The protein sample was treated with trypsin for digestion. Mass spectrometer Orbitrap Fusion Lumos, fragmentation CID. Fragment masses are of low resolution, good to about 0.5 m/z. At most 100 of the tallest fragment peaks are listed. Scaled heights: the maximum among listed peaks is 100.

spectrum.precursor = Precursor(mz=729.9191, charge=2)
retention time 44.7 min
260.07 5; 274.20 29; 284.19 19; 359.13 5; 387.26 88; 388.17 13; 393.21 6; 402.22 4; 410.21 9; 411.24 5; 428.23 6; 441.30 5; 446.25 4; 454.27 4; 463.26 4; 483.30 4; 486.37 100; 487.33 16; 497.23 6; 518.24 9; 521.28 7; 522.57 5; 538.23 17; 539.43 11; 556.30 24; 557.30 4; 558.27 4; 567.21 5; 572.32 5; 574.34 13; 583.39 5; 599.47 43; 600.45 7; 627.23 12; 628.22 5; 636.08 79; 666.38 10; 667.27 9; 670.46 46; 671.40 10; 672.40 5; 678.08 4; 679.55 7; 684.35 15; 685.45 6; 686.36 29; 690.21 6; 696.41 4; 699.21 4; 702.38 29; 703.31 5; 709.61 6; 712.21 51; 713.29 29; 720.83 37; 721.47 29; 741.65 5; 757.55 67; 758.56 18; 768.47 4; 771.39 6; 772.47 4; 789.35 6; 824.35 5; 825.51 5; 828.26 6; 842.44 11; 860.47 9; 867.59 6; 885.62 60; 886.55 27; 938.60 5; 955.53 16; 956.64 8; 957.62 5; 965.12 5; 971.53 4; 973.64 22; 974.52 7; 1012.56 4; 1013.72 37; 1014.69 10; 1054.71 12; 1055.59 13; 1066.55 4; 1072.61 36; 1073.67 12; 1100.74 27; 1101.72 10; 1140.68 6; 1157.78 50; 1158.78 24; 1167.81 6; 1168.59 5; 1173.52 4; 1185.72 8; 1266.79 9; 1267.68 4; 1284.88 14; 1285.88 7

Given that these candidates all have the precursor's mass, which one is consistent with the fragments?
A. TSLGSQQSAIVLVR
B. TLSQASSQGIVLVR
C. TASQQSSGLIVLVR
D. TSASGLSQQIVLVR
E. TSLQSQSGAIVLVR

Candidate A: TSLGSQQSAIVLVR. The counts of b and y ions that match are 22 for A, 12 for B, 15 for C, 16 for D and 14 for E.

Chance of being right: 99%
Identified fragments:
274.20,y2 or a3
284.19,b3-H2O
387.26,y3
388.17,y3 isotope
428.23,b5-H2O
446.25,b5
486.37,y4
487.33,y4 isotope
556.30,b6-H2O
574.34,b6
599.47,y5
600.45,y5 isotope
636.08,y12++
670.46,y6
671.40,y6 isotope
679.55,y13++
684.35,b7-H2O
702.38,b7
703.31,b7 isotope
720.83,prec-H2O++
757.55,y7
758.56,y7 isotope
771.39,b8-H2O
789.35,b8
842.44,b9-H2O
860.47,b9
867.59,y8-H2O
885.62,y8
886.55,y8 isotope
955.53,b10-H2O
956.64,b10-H2O isotope
973.64,b10
974.52,b10 isotope
1013.72,y9
1014.69,y9 isotope
1055.59,b11-NH3
1072.61,b11
1073.67,b11 isotope
1100.74,y10
1101.72,y10 isotope
1140.68,y11-NH3
1157.78,y11
1158.78,y11 isotope
1185.72,b12
1266.79,b13-H2O
1284.88,b13
1285.88,b13 isotope